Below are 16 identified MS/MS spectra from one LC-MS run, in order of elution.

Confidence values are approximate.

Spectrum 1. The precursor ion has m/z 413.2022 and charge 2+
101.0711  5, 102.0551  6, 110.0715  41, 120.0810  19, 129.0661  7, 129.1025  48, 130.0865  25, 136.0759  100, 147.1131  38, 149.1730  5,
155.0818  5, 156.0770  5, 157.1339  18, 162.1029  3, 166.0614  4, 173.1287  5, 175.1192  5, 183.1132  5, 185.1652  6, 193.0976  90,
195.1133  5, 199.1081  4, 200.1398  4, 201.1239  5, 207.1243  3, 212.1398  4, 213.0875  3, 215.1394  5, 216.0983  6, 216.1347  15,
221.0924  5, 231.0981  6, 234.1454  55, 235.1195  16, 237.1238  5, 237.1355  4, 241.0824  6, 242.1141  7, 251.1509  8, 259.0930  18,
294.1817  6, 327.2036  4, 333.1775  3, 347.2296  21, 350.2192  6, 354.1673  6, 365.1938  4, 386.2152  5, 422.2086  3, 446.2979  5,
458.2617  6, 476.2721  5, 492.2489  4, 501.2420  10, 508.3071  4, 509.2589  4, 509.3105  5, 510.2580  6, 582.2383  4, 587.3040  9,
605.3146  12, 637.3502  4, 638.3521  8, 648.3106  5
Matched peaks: y1 +K at 147.1131; y2 +S at 234.1454; y3 +L at 347.2296; y4 +E at 476.2721; y5 +E at 605.3146; b2 +GY at 221.0924; y1-H2O at 129.1025; y1-NH3 at 130.0865; y2-H2O at 216.1347; y4-H2O at 458.2617; y5-H2O at 587.3040; a2 at 193.0976; int LS-CO at 173.1287; int LS-H2O at 183.1132; int LS at 201.1239; int EE-CO at 231.0981; int EE-H2O at 241.0824; int EE at 259.0930; E immonium at 102.0551; Y immonium at 136.0759
Best match: GYEELSK
Match confidence: 0.99

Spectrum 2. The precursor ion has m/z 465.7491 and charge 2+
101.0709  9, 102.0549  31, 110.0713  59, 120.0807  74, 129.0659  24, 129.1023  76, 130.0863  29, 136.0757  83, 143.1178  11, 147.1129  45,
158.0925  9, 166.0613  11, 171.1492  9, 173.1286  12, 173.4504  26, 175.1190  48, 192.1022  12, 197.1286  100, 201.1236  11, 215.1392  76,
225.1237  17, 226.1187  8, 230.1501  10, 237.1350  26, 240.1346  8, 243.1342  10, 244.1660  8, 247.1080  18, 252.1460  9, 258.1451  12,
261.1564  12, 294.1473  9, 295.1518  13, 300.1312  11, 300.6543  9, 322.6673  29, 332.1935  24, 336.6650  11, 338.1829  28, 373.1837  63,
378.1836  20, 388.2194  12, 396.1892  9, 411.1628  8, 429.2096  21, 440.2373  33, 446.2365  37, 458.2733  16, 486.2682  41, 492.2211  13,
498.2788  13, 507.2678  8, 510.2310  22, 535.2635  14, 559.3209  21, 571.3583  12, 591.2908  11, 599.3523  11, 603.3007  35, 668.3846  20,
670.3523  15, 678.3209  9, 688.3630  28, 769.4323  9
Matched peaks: y1 +K at 147.1129; y3 +GQ at 332.1935; y4 +N at 446.2365; y5 +I at 559.3209; y6 +E at 688.3630; b2 +EI at 243.1342; y1-H2O at 129.1023; y1-NH3 at 130.0863; y2-NH3 at 258.1451; y4-NH3 at 429.2096; y6-H2O at 670.3523; b2-H2O at 225.1237; a1 at 102.0549; a2 at 215.1392; int NGQ at 300.1312; Q immonium at 101.0709
Best match: EIEINGQK
Match confidence: 0.99
Another precursor seems to contribute: VHTGDPAIYGAHR, charge 3, m/z 465.24; its peaks: y1 at 175.1190; b2 at 237.1350; b3 at 338.1829; y4 at 440.2373; b5 at 510.2310; y5 at 603.3007; b7 at 678.3209

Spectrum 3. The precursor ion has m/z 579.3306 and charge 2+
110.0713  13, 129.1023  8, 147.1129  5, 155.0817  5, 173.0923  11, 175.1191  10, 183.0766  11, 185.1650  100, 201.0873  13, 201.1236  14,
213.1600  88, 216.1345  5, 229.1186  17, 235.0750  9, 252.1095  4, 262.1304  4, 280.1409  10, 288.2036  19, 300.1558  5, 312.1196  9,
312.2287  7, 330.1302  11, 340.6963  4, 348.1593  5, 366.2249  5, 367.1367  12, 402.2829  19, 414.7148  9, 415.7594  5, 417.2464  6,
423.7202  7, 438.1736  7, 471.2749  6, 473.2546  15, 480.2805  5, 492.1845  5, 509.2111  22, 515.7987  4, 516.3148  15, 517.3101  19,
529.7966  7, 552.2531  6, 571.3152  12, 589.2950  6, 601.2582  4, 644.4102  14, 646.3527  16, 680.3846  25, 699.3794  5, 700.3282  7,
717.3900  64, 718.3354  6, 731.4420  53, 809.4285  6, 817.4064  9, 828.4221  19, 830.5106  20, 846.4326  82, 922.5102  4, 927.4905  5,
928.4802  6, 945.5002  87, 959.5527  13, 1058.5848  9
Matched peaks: y1 +K at 147.1129; y3 +RV at 402.2829; y4 +D at 517.3101; y5 +E at 646.3527; y6 +A at 717.3900; y7 +E at 846.4326; y7^2 at 423.7202; y8 +V at 945.5002; y8^2 at 473.2546; y9 +L at 1058.5848; y9^2 at 529.7966; b2 +VL at 213.1600; b3 +V at 312.2287; y1-H2O at 129.1023; y6-H2O at 699.3794; y7-H2O at 828.4221; y7-H2O^2 at 414.7148; y8-H2O at 927.4905; y8-NH3 at 928.4802; a2 at 185.1650; int VE-CO at 201.1236; int VE at 229.1186; int VEA at 300.1558
Best match: VLVEAEDRVK
Match confidence: 0.99
Another precursor seems to contribute: EAEVSKVEIR, charge 2, m/z 580.32; its peaks: y1 at 175.1191; b2 at 201.0873; y2 at 288.2036; b3 at 330.1302; y3 at 417.2464; y4 at 516.3148; y5 at 644.4102; y6 at 731.4420; y7 at 830.5106; y8 at 959.5527

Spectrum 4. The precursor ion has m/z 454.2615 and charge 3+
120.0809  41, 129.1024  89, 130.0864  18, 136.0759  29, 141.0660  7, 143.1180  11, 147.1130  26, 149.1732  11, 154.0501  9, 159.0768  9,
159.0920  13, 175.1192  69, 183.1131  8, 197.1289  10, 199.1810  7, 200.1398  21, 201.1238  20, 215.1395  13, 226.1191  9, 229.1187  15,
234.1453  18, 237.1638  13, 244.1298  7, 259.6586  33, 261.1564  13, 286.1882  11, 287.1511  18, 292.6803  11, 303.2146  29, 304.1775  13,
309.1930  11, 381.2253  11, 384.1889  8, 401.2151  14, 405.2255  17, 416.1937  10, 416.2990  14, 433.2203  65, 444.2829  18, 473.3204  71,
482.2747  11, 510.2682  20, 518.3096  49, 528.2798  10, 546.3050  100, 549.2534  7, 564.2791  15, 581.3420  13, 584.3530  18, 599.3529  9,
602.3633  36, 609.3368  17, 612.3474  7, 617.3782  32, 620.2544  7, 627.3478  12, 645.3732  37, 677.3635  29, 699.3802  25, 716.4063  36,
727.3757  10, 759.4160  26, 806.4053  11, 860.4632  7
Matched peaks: y1 +R at 175.1192; y2 +K at 303.2146; y3 +L at 416.2990; y4 +G at 473.3204; y4^2 at 237.1638; y5 +E at 602.3633; y6 +N at 716.4063; b2 +FR at 304.1775; b3 +E at 433.2203; b4 +L at 546.3050; b5 +V at 645.3732; b6 +N at 759.4160; y2-NH3 at 286.1882; y3-NH3^2 at 200.1398; y5-H2O at 584.3530; y5-H2O^2 at 292.6803; y6-NH3 at 699.3802; b2-NH3 at 287.1511; b3-NH3 at 416.1937; a3 at 405.2255; a4 at 518.3096; a5 at 617.3782; F immonium at 120.0809
Best match: FRELVNEGLKR
Match confidence: 0.99

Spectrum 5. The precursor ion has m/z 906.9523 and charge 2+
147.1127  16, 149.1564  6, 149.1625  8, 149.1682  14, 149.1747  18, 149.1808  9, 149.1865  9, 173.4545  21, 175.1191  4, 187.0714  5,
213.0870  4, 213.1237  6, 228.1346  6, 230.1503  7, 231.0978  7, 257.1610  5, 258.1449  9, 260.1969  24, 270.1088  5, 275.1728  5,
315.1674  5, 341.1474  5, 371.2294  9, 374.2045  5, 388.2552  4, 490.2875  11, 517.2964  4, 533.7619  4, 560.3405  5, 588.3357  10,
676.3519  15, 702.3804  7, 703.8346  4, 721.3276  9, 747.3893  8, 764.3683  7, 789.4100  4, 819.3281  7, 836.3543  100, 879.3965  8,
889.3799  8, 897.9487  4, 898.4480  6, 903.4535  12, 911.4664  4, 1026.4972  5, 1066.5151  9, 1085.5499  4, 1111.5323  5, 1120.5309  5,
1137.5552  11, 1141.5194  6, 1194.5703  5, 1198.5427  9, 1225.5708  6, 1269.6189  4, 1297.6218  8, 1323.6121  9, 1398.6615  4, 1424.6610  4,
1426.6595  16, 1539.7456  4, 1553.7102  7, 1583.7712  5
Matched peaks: y1 +K at 147.1127; y2 +L at 260.1969; y4 +TE at 490.2875; y6 +GE at 676.3519; y7 +A at 747.3893; b8 at 789.4100; b9 +N at 903.4535; b10 +Y at 1066.5151; b10^2 at 533.7619; b11 +A at 1137.5552; b12 +G at 1194.5703; b13 +E at 1323.6121; b14 +T at 1424.6610; b15 +E at 1553.7102; y3-H2O at 371.2294; b11-NH3 at 1120.5309; b14-H2O^2 at 703.8346; parent-H2O^2 at 897.9487; int KGST at 374.2045; parent-H2O^2 M+1 at 898.4480
Best match: SKGSTLNTNYAGETELK
Match confidence: 0.98
Another precursor seems to contribute: RILNNGQDDDGVELQK, charge 2, m/z 907.45; its peaks: y2 at 275.1728; y3 at 388.2552; y4 at 517.2964; b8 at 911.4664; b9 at 1026.4972; b10 at 1141.5194; b11 at 1198.5427; b12 at 1297.6218; b13 at 1426.6595; b14 at 1539.7456

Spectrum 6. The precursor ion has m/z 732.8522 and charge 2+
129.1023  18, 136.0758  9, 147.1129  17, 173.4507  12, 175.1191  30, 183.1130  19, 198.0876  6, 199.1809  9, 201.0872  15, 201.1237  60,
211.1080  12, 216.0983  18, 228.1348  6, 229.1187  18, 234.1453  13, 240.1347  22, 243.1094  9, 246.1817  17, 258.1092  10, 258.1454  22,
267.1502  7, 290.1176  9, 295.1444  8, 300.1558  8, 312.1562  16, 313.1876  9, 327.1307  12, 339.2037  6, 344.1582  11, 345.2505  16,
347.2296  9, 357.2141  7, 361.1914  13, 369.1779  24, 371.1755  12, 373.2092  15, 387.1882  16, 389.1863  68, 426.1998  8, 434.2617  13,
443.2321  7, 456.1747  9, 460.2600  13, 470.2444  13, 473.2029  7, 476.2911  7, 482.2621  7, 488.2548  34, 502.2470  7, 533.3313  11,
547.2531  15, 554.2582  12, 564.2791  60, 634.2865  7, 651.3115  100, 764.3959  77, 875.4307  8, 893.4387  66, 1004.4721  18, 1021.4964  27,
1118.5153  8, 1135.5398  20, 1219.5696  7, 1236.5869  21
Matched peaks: y1 +R at 175.1191; y4 +PYE at 564.2791; y5 +S at 651.3115; y6 +I at 764.3959; y7 +E at 893.4387; y8 +Q at 1021.4964; y9 +N at 1135.5398; y10 +T at 1236.5869; b2 +EV at 229.1187; y4-NH3 at 547.2531; y5-NH3 at 634.2865; y7-H2O at 875.4307; y8-NH3 at 1004.4721; y8-H2O^2 at 502.2470; y9-NH3 at 1118.5153; y10-NH3 at 1219.5696; b2-H2O at 211.1080; b3-H2O at 312.1562; b4-H2O at 426.1998; b5-H2O at 554.2582; a2 at 201.1237; int TN-H2O at 198.0876; int TN at 216.0983; int NQ at 243.1094; int QE at 258.1092; int TNQ at 344.1582; int TNQE at 473.2029; Y immonium at 136.0758
Best match: EVTNQEISPYER
Match confidence: 0.99

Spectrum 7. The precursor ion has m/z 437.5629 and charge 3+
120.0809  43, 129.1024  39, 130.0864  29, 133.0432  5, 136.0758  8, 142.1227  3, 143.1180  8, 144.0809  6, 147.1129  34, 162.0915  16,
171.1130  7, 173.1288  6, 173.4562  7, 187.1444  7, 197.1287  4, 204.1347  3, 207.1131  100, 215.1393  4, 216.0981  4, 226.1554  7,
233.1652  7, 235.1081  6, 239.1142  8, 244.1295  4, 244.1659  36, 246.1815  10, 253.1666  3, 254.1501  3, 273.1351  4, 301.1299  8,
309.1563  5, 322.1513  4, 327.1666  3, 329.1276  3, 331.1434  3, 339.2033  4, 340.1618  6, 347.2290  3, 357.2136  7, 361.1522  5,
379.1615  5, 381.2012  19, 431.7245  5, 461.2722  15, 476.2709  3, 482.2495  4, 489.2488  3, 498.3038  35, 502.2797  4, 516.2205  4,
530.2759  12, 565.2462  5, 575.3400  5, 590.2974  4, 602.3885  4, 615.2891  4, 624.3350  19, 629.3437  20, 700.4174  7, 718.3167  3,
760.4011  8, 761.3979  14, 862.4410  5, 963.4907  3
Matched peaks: y1 +K at 147.1129; y2 +V at 246.1815; y4 +SQ at 461.2722; y5 +Y at 624.3350; y6 +H at 761.3979; y6^2 at 381.2012; y7 +T at 862.4410; y7^2 at 431.7245; y8 +T at 963.4907; y8^2 at 482.2495; b2 +SF at 235.1081; y1-H2O at 129.1024; y1-NH3 at 130.0864; y3-NH3 at 357.2136; y9-NH3^2 at 530.2759; a2 at 207.1131; int IT-CO at 187.1444; int IT-H2O at 197.1287; int IT at 215.1393; int SQ at 216.0981; int TH at 239.1142; int HY-CO at 273.1351; int HY at 301.1299; int TTH-H2O at 322.1513; int TTH at 340.1618; int YSQ-H2O at 361.1522; int YSQ at 379.1615; int HYSQ at 516.2205; F immonium at 120.0809; Y immonium at 136.0758
Best match: SFITTHYSQVK
Match confidence: 0.99

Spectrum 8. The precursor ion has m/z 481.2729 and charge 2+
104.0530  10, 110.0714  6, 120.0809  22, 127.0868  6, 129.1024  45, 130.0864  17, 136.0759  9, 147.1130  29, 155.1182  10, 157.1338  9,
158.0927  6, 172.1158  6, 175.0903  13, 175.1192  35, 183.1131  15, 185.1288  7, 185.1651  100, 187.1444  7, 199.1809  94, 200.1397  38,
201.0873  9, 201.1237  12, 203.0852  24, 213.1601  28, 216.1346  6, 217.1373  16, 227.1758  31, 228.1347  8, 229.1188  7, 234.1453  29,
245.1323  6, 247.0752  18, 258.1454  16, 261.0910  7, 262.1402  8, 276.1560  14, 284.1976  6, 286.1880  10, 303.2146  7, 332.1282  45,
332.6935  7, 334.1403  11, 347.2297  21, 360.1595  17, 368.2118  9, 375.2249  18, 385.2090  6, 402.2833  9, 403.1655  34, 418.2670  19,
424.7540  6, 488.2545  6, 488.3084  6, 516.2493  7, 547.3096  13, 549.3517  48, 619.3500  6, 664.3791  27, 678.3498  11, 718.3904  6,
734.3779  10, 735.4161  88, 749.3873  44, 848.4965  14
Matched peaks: y1 +K at 147.1130; y2 +S at 234.1453; y3 +L at 347.2297; y4 +A at 418.2670; y5 +E at 547.3096; y6 +M at 678.3498; y7 +A at 749.3873; b2 +IV at 213.1601; b3 +A at 284.1976; y1-H2O at 129.1024; y1-NH3 at 130.0864; y2-H2O at 216.1346; y4-NH3^2 at 201.1237; a2 at 185.1651; int AME at 332.1282; int AMEA at 403.1655; M immonium at 104.0530
Best match: IVAMEALSK
Match confidence: 0.85
Other possibilities: LVAMEALSK [0.15]
These differ only by I and L, which have the same mass.

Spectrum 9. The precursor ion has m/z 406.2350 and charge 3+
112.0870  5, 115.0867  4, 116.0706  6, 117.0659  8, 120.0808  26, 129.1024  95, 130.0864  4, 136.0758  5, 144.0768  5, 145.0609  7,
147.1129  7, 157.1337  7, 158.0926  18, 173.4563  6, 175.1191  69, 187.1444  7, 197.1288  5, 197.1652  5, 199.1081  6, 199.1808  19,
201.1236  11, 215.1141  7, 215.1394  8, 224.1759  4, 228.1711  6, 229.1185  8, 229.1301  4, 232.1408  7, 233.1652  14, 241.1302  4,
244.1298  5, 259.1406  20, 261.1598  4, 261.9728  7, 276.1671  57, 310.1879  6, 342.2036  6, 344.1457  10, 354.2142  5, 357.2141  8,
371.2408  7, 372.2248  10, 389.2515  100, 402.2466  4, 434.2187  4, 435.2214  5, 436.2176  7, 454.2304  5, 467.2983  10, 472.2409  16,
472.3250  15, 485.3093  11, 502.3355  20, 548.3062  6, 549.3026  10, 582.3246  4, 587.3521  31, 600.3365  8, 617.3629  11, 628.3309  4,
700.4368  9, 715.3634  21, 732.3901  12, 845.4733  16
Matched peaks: y1 +R at 175.1191; y2 +T at 276.1671; y3 +L at 389.2515; y4 +I at 502.3355; y5 +D at 617.3629; y6 +D at 732.3901; y7 +L at 845.4733; b2 +SG at 145.0609; b3 +V at 244.1298; b4 +K at 372.2248; b5 +L at 485.3093; b6 +D at 600.3365; b7 +D at 715.3634; y1-NH3 at 158.0926; y2-NH3 at 259.1406; y3-H2O at 371.2408; b4-H2O at 354.2142; b5-H2O at 467.2983; b6-H2O at 582.3246; a2 at 117.0659; int LT-CO at 187.1444; int LT-H2O at 197.1288; int LD-CO at 201.1236; int LT at 215.1394; int VK at 228.1711; int LD at 229.1185; int DIL at 342.2036; int LDD at 344.1457; int KLD at 357.2141; int KLDD at 472.2409; R-NH3 immonium at 112.0870
Best match: SGVKLDDILTR
Match confidence: 0.99

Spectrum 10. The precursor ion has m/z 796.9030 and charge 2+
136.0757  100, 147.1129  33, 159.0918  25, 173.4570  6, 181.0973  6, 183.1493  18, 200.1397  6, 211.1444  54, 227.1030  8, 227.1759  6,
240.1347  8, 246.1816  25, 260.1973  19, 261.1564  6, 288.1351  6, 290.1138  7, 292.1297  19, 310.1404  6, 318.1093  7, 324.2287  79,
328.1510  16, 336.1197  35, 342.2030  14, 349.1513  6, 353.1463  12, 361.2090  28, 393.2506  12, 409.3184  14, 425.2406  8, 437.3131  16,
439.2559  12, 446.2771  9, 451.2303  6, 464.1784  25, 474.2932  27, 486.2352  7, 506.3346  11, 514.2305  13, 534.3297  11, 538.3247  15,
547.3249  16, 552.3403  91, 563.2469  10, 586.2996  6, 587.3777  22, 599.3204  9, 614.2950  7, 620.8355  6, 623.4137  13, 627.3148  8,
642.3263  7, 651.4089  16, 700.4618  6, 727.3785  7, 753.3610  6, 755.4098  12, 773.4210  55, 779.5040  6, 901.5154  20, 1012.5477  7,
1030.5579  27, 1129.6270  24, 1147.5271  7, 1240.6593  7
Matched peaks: y1 +K at 147.1129; y2 +L at 260.1973; y3 +W at 446.2771; y4 +T at 547.3249; y6 +PE at 773.4210; y7 +K at 901.5154; y8 +E at 1030.5579; y9 +V at 1129.6270; b3 +DGY at 336.1197; b4 +Q at 464.1784; b5 +V at 563.2469; b10 at 1147.5271; y6-H2O at 755.4098; y8-H2O at 1012.5477; y10-NH3 at 1240.6593; y10-NH3^2 at 620.8355; b3-H2O at 318.1093; int PET-H2O at 310.1404; int PET at 328.1510; int GYQ at 349.1513; int PETW at 514.2305; int PETWL at 627.3148; Y immonium at 136.0757; W immonium at 159.0918
Best match: DGYQVEKPETWLK
Match confidence: 0.99

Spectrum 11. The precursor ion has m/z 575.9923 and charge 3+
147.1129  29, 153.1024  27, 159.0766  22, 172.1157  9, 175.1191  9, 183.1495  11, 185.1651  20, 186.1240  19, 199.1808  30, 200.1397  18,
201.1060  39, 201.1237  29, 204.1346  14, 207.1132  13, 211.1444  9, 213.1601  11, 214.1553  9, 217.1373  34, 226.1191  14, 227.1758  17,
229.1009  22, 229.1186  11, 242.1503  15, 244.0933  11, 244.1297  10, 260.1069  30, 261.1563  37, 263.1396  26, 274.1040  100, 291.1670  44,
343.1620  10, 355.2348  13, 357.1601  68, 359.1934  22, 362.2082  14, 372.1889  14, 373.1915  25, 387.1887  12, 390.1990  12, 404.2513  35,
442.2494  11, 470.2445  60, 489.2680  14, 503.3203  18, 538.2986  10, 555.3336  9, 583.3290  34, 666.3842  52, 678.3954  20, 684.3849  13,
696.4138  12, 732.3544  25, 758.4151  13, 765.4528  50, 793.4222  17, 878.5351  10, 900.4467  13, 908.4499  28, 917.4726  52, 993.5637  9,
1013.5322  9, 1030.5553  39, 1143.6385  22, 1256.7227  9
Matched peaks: y1 +K at 147.1129; y2 +N at 261.1563; y3 +E at 390.1990; y4 +V at 489.2680; y6 +NE at 732.3544; y8 +GK at 917.4726; y9 +I at 1030.5553; y10 +I at 1143.6385; y11 +L at 1256.7227; y13^2 +MQ at 758.4151; y14^3 +P at 538.2986; b2 +IP at 211.1444; b4 +MQ at 470.2445; b5 +L at 583.3290; b6 +I at 696.4138; y2-NH3 at 244.1297; y3-H2O at 372.1889; y8-NH3 at 900.4467; y9-NH3 at 1013.5322; y12-NH3^2 at 684.3849; b6-H2O at 678.3954; a2 at 183.1495; a4 at 442.2494; a5 at 555.3336; int NEV at 343.1620; int QLI at 355.2348; int PMQ at 357.1601; int MQL at 373.1915
Best match: IPMQLIIGKNEVENK
Match confidence: 0.99

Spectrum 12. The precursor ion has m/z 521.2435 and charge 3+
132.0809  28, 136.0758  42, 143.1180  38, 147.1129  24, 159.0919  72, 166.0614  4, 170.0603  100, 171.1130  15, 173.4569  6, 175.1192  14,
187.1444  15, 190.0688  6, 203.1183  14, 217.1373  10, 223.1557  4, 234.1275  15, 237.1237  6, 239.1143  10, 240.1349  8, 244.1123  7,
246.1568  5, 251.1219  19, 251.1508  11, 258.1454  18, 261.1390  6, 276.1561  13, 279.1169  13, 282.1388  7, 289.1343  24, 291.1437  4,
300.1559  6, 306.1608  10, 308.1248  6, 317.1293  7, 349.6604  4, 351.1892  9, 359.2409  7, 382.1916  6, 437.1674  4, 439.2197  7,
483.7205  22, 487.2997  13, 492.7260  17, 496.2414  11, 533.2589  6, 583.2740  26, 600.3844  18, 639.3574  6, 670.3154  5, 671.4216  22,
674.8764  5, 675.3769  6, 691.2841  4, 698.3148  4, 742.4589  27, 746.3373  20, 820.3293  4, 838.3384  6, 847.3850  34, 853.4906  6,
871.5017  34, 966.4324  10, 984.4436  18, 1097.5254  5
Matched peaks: y1 +K at 147.1129; y2 +E at 276.1561; y3 +Y at 439.2197; y4 +G at 496.2414; y5 +S at 583.2740; y6 +Y at 746.3373; y7 +T at 847.3850; y8 +H at 984.4436; y8^2 at 492.7260; y9 +I at 1097.5254; y2-H2O at 258.1454; y8-H2O at 966.4324; y8-H2O^2 at 483.7205; a2 at 306.1608; int YSG at 308.1248; int MIH at 382.1916; int SGYE at 437.1674; Y immonium at 136.0758; W immonium at 159.0919
Best match: WFMIHTYSGYEK
Match confidence: 0.99
Another precursor seems to contribute: GIEAALQLAR, charge 2, m/z 521.31; its peaks: b2 at 171.1130; y1 at 175.1192; y2 at 246.1568; b3 at 300.1559; y3 at 359.2409; y4 at 487.2997; y5 at 600.3844; y6 at 671.4216; y7 at 742.4589; y8 at 871.5017

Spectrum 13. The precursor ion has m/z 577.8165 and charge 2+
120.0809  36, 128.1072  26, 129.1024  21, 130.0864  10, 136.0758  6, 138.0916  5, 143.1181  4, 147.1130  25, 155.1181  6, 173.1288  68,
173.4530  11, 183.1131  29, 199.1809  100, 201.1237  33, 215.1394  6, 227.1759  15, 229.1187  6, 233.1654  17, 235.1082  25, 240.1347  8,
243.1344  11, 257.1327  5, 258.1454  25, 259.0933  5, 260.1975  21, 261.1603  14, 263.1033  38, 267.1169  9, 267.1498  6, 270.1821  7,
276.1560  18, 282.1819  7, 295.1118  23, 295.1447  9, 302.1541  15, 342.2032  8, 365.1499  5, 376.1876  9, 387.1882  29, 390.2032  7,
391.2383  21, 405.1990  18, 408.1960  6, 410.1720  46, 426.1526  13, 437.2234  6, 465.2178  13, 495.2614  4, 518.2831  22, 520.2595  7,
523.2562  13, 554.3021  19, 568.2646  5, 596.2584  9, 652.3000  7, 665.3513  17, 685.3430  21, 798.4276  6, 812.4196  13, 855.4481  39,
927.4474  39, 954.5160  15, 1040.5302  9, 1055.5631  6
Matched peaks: y1 +K at 147.1130; y2 +L at 260.1975; y3 +M at 391.2383; y4 +Y at 554.3021; y5 +M at 685.3430; y6 +I at 798.4276; y7 +G at 855.4481; y8 +V at 954.5160; y9 +T at 1055.5631; b2 +VT at 201.1237; y1-H2O at 129.1024; y1-NH3 at 130.0864; b2-H2O at 183.1131; b3-H2O at 282.1819; a2 at 173.1288; int TVG-H2O at 240.1347; int TVG at 258.1454; int VGI at 270.1821; int GIM at 302.1541; int IMY at 408.1960; int MYM at 426.1526; int GIMY at 465.2178; Y immonium at 136.0758
Best match: VTVGIMYMLK
Match confidence: 0.90
Another precursor seems to contribute: IIDFFLEEK, charge 2, m/z 577.31; its peaks: b2 at 227.1759; y2 at 276.1560; b3 at 342.2032; y3 at 405.1990; y4 at 518.2831; y5 at 665.3513; y6 at 812.4196; y7 at 927.4474; y8 at 1040.5302

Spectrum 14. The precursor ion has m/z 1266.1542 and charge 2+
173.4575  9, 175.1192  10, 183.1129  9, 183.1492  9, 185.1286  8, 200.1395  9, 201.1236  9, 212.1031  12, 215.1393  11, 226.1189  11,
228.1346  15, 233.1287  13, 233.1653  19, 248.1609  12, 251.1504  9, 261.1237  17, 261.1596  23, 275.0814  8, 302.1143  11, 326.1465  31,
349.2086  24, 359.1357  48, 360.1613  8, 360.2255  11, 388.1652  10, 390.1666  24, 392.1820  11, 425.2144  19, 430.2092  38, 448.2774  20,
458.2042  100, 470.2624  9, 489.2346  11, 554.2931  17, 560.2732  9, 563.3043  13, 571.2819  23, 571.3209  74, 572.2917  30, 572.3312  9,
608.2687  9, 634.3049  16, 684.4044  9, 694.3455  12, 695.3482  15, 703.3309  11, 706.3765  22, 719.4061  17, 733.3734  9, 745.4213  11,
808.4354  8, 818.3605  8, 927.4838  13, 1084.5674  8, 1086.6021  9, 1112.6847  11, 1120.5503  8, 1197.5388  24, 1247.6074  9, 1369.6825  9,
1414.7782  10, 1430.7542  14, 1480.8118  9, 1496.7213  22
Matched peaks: y3 +NVK at 360.2255; y5 +PN at 571.3209; y6 +I at 684.4044; y8 +EN at 927.4838; y12 at 1369.6825; b2 +FL at 261.1596; y5-NH3 at 554.2931; a2 at 233.1653
Best match: FLLNC(cam)VWTKEEALENIPNNVK
Match confidence: 0.90

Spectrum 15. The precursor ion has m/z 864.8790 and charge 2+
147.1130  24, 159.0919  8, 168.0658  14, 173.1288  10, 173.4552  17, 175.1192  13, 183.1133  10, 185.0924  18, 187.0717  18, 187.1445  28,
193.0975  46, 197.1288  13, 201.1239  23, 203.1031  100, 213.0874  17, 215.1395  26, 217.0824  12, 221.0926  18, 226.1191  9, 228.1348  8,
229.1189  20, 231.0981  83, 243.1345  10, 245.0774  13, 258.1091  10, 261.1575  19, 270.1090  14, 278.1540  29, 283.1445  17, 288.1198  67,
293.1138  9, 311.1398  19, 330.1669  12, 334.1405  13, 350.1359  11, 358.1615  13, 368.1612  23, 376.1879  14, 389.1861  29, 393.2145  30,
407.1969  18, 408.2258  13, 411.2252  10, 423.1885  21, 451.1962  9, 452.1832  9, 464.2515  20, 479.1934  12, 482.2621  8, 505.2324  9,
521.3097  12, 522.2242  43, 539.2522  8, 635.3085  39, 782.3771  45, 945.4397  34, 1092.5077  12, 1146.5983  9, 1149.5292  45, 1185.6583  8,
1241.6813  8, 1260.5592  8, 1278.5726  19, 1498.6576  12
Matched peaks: y1 +K at 147.1130; y2 +M at 278.1540; y3 +E at 407.1969; y4 +D at 522.2242; y5 +L at 635.3085; y6 +F at 782.3771; y7 +Y at 945.4397; y8 +F at 1092.5077; y9 +G at 1149.5292; y10 +E at 1278.5726; y12 +GY at 1498.6576; b2 +TE at 231.0981; b3 +G at 288.1198; y3-H2O at 389.1861; y10-H2O at 1260.5592; b2-H2O at 213.0874; b3-H2O at 270.1090; a2 at 203.1031; int EG at 187.0717; int GY-CO at 193.0975; int LD-CO at 201.1239; int DE-CO at 217.0824; int GY at 221.0926; int LD at 229.1189; int DE at 245.0774; int FY-CO at 283.1445; int YE at 293.1138; int FY at 311.1398; int EGF at 334.1405; int EGY at 350.1359; int LDE at 358.1615; int GFY at 368.1612; int FLD at 376.1879; int FLDE at 505.2324; int YFLD at 539.2522
Best match: TEGYEGFYFLDEMK
Match confidence: 0.99

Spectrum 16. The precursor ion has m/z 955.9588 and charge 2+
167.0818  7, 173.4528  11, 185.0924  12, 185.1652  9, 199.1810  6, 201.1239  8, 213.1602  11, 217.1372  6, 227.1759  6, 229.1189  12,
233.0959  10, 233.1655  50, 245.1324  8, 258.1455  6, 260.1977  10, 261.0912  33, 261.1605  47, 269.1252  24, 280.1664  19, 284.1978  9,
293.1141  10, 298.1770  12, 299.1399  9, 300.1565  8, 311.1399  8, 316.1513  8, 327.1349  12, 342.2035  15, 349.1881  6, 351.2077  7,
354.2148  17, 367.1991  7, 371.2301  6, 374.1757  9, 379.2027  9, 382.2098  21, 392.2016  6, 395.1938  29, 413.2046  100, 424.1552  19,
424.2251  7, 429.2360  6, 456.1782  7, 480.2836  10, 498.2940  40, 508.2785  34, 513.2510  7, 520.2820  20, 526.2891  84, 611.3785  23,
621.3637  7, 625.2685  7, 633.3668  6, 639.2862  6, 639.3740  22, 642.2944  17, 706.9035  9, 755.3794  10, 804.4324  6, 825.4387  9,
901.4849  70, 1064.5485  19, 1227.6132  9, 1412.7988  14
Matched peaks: y2 +LK at 260.1977; y4 +ME at 520.2820; y5 +I at 633.3668; y7 +GN at 804.4324; y8 +P at 901.4849; y9 +Y at 1064.5485; y10 +Y at 1227.6132; b2 +FL at 261.1605; b3 +M at 392.2016; y3-H2O at 371.2301; a2 at 233.1655; int PGN at 269.1252; int LME at 374.1757; int PGNI at 382.2098; int MEY at 424.1552; int EYY at 456.1782; int PGNIM at 513.2510; int PGNIME at 642.2944
Best match: FLMEYYYPGNIMELK
Match confidence: 0.99

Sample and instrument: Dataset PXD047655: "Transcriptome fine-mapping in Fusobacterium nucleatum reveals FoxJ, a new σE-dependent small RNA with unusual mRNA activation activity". The sample was prepared from Fusobacterium nucleatum subsp. nucleatum ATCC 23726. Sample conditions: strain: ATCC 23726; material: cells; genome: NZ_CP028109.1. The digest was prepared with trypsin. Which instrument and fragmentation? Orbitrap Fusion and HCD.